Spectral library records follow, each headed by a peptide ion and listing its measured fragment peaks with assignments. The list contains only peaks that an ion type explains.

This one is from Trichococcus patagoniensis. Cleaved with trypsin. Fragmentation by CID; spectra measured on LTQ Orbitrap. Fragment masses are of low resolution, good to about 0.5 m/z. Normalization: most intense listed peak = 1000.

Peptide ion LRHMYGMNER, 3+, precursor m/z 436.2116
<pre>
136.04  166 (immonium Y)
175.17  42 (y1)
269.43  81 (b4^2)
351.11  398 (b5^2)
379.72  273 (b6^2)
385.36  110 (y6^2)
389.26  29 (b3-H2O)
407.14  634 (b3)
408.20  95 (b3 iso1)
418.25  281 (y3)
419.44  44 (y3 iso1)
445.16  82 (b7^2)
450.79  107 (y7^2)
502.27  78 (b8^2)
538.15  587 (b4)
539.19  102 (b4 iso1)
549.18  98 (y4)
550.35  26 (y4 iso1)
566.80  135 (b9^2)
597.14  55 (y9^2)
606.23  1000 (y5)
607.34  158 (y5 iso1)
701.18  80 (b5)
758.30  100 (b6)
769.21  280 (y6)
770.24  76 (y6 iso1)
900.32  24 (y7)
</pre>
ID confidence: very high, 99%

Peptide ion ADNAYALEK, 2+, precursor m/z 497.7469
<pre>
372.08  81 (b4 or y3-NH3)
488.27  1000 (prec-H2O^2)
622.95  327 (y5)
808.02  138 (y7)
</pre>
ID confidence: very high, 99%

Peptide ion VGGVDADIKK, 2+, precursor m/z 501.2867
<pre>
214.00  148 (b3)
285.02  133 (a4)
312.96  62 (b4)
388.37  79 (y3)
395.20  311 (y7^2)
423.15  580 (y8^2)
428.36  91 (b9^2 or b5)
451.70  1000 (y9^2)
492.11  539 (prec-H2O^2)
574.21  294 (y5)
614.20  228 (b7)
727.35  112 (b8)
788.57  114 (y7)
845.48  336 (y8)
855.20  123 (b9)
884.39  86 (y9-H2O)
902.49  376 (y9)
</pre>
ID confidence: very high, 99%